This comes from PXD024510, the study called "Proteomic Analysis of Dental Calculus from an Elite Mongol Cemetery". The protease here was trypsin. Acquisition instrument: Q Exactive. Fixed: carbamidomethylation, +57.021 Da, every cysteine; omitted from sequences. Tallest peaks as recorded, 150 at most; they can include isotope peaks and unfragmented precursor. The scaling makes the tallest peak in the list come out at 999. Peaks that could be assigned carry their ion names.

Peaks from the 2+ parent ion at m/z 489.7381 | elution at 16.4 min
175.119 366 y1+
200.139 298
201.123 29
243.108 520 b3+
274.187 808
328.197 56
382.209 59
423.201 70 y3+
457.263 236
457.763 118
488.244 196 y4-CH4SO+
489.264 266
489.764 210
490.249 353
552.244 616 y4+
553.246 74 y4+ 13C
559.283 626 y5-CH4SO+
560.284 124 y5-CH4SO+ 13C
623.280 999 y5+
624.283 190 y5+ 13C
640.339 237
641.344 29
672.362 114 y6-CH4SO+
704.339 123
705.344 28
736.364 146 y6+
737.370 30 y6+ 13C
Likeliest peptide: GANLAEM[Oxidation]TR (0.99)
Formula: C38H67N13O15S
Theoretical neutral mass: 977.4600 Da
Bond coverage: 5 of 8
Measured neutral mass: 977.462 Da